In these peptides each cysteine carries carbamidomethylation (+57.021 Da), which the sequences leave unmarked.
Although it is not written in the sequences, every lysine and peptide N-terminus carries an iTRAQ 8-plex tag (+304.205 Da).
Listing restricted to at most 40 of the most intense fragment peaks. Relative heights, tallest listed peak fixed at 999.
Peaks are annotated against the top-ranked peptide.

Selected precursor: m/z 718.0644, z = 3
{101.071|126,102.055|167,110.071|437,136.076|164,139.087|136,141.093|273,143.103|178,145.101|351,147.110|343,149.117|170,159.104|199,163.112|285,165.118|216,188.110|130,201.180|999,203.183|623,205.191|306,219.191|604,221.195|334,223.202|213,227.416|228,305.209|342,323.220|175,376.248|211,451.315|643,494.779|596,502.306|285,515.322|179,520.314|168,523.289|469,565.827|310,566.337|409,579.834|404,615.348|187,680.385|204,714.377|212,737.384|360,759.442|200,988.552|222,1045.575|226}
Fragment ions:
mz,ion
451.315,y_1
566.337,y_2
376.248,b_1
988.552,b_6
494.779,b_6^2
1045.575,b_7
523.289,b_7^2
579.834,b_8^2
615.348,b_9^2
737.384,b_11^2
515.322,b_2-NH3
759.442,b_4-NH3
102.055,imm. E
Top hit: ARPFPDGLAEDIDK - almost certain
Modified residues: only the fixed ones | Chemical formula: C82[13C]14H154N24[15N]2O29 | Share of listed intensity explained: 35% | Cleavages seen: 8 of 13 | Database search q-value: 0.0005 | From protein: Elongation factor 2 (EEF2, A0A452EIR1) | Protein positions: 606-619 | Protein's organism: Capra hircus

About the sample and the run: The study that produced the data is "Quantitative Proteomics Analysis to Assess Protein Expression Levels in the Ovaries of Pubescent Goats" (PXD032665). The biological source of the sample is Capra hircus. Recorded for this sample: strain: Anhui white goat; material: ovary; itraq mix: prepubertal and pubertal ovaries. The digestion used trypsin. The instrument used was Q Exactive HF.